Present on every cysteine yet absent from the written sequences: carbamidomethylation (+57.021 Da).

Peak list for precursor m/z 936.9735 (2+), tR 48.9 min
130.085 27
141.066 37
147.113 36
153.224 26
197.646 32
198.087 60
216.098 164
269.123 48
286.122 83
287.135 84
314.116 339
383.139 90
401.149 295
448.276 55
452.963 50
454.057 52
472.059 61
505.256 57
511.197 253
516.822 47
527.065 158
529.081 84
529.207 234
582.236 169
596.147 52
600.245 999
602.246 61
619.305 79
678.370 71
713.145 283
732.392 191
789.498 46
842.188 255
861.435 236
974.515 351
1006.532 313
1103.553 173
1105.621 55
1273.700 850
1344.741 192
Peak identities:
ion	m/z
y1 +K	147.113
y4 +STL	448.276
y6 +TE	678.370
y9 +NTL	1006.532
y10 +V	1105.621
y12 +PA	1273.700
y13 +A	1344.741
b3 +(-17.03)-QMA	314.116
b4 +S	401.149
b5 +Q	529.207
b6 +A	600.245
y1-17	130.085
b4-18	383.139
b5-18	511.197
b6-18	582.236
a3	286.122
internal SQ-18	198.087
internal SQ	216.098
internal ASQ-18	269.123
internal ASQ	287.135
Suggested sequence: (-17.03)-QMASQAPAVNTLTESTLK
Posterior probability: 99%
Formula: C79H133N21O29S
Mass error: +1.4 ppm
Protein match: Nuclear pore complex protein Nup214 (NUP214, P35658)
Protein positions: 1100-1117
Measured neutral mass: 1871.932 Da

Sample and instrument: Species of origin: Homo sapiens. Proteins were digested with trypsin. Peptide fragmentation: HCD.